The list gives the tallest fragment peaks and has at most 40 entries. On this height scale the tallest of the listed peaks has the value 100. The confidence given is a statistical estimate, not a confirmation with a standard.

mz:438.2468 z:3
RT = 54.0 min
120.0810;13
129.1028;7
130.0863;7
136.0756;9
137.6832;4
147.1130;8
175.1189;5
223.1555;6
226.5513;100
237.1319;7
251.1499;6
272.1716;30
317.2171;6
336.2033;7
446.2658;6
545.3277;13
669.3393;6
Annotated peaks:
mz,ion
147.11,y1 +K
317.22,y3 +GL
446.27,y4 +E
545.33,y5 +V
237.13,b2 +HV
336.20,b3 +V
669.34,b6 +FGE
129.10,y1-H2O
130.09,y1-NH3
120.08,F immonium
Top hit: HVVFGEVVEGLK (secure, 99%)
Modified residues: none | Molecular formula: C61H97N15O17 | Monoisotopic mass: 1311.7187 Da | Mass error: -0.1 ppm | Intensity explained: 33% | Cleavages seen: 7 of 11 | From protein: Peptidyl-prolyl cis-trans isomerase (FOMPIDRAFT_1024852, S8F8E9) | Order not fixed by the main ion series: H1-V2, F4-E6, G10-L11

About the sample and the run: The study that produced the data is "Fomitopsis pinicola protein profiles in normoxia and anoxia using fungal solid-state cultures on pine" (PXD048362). The sample is from Fomitopsis pinicola. Protease used: trypsin. Data were collected on Orbitrap Exploris 480.